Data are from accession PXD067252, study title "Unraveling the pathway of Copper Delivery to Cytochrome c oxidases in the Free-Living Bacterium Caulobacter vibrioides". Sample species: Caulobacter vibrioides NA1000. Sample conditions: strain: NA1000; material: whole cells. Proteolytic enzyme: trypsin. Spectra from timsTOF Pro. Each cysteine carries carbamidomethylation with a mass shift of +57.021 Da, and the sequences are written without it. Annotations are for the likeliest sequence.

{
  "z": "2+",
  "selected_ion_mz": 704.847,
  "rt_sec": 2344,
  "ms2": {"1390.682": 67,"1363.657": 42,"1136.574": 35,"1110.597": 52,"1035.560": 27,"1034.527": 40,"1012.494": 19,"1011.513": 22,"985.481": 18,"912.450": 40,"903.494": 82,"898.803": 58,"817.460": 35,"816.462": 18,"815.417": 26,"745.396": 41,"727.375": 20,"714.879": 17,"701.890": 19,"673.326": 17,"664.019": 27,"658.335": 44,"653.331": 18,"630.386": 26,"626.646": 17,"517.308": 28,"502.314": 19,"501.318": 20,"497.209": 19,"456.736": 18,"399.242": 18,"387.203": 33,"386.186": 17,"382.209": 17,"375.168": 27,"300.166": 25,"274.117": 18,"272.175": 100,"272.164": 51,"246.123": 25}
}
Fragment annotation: 517.308 (y4), 630.386 (y5), 816.462 (y7), 903.494 (y8), 1034.527 (y9), 274.117 (b2), 375.168 (b3), 387.203 (y3-NH3), 246.123 (a2)
Top candidate: SWTMSADLLQTR - firm, 99%
Mods: none
Elemental formula: C60H97N17O20S
Monoisotopic mass: 1407.6816 Da
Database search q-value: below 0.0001
Source protein: beta-N-acetylhexosaminidase (CCNA_00456, A0A0H3C3S4)
Position in protein: 597-608
Precursor neutral mass: 1407.679 Da